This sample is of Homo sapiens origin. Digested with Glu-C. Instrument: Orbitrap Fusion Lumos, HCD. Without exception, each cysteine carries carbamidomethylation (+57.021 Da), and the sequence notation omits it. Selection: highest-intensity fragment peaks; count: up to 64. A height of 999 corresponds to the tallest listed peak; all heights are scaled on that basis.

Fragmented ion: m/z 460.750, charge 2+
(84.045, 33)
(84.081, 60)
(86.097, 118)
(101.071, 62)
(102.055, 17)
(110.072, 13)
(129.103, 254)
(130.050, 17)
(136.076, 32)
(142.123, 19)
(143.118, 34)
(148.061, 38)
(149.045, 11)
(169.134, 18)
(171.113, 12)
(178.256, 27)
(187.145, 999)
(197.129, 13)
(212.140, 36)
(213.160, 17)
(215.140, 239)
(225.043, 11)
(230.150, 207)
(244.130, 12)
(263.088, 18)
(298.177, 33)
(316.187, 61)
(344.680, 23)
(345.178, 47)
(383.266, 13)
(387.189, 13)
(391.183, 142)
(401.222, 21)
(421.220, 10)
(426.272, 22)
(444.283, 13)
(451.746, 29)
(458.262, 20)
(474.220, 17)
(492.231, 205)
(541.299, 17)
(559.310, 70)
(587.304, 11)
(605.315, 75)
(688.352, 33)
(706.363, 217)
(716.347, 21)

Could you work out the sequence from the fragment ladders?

Since the precursor at m/z 460.750 has charge 2+, its neutral mass is 919.485 Da.

In the y series, reading runs from the C-terminus and begins at water plus a proton (19.018):
y1 148.061: +129.043 = E
y2 263.088: +115.027 = D
y3 391.183: +128.095 = K
y4 492.231: +101.048 = T
y5 605.315: +113.084 = L/I
y6 706.363: +101.048 = T
Intact peptide (MH+) less the final y ion: 214.13 = a gap consistent with L/I + T

Starting from a proton (1.007), the b series reads from the N-terminus:
b2 215.140: +214.133 = a gap consistent with L/I + T
b3 316.187: +101.047 = T

Putting the steps together: [214.133]TLTKDE. This is not a full sequence. I and L are not distinguished.

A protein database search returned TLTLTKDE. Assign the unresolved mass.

214.133 Da is TL, whose residues add up to 214.132.
Peptide mass: 919.486 Da (calculated).

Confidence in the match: 0.99
Fragment assignments: imm. E-H2O = 84.045, imm. K-NH3 = 84.081, imm. L/I = 86.097, imm. E = 102.055, y1-H2O = 130.050, y1 = 148.061, a2 = 187.145, b2-H2O = 197.129, internal-TK-H2O = 212.140, b2 = 215.140, internal-TK = 230.150, internal-KD = 244.130, y2 = 263.088, b3-H2O = 298.177, b3 = 316.187, y6-H2O++ = 344.680, internal-TKD = 345.178, y3 = 391.183, y7-H2O++ = 401.222, internal-TLTK = 444.283, parent-H2O++ = 451.746, internal-LTKD = 458.262, y4-H2O = 474.220, y4 = 492.231, y5-H2O = 587.304, y5 = 605.315, y6-H2O = 688.352, y6 = 706.363